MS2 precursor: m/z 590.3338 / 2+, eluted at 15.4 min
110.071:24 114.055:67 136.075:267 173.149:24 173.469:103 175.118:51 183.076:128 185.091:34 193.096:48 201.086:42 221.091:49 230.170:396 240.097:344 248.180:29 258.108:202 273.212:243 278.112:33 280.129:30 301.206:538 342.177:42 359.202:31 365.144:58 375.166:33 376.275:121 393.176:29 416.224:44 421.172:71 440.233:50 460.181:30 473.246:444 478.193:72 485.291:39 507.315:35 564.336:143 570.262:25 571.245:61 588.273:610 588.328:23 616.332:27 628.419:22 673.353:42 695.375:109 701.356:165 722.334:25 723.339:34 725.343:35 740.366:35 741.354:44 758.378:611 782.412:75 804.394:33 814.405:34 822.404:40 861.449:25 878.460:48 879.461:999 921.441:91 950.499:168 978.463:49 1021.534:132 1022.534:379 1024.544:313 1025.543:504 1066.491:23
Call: (tmt)-APSMGMK(tmt)
Posterior probability: 0.99
PTMs: a TMT 6/10/11-plex tag on the N-terminus and a TMT 6/10/11-plex tag on K7 | Precursor error: -2.3 ppm | Source protein: proline--tRNA ligase (CTHT_0036140, G0S7A3) | Protein positions: 502-508 | Observed mass: 1178.653 Da
Peak labels: 879.461 = y6, 301.206 = b1, 230.170 = intact tag, 273.212 = a1, 564.336 = y3, 376.275 = y1, 695.375 = y4, 782.412 = y5, 440.233 = y6^2+, 673.353 = b5, 485.291 = b3, 507.315 = y2, 804.394 = b6, 616.332 = b4, 861.449 = y6-18

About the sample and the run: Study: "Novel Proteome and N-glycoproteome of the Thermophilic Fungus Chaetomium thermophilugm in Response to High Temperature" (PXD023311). The sample analysed here came from Thermochaetoides thermophila. Sample details: strain: CGMCC 3.17990; material: mycelium; medium: CCM medium; time: 3 days growth; temperature: 30, 50 and 55 °C mixed in one TMT set; fraction: 1. The enzyme used for digestion was trypsin. MS2 spectra: HCD, acquired on Q Exactive Plus.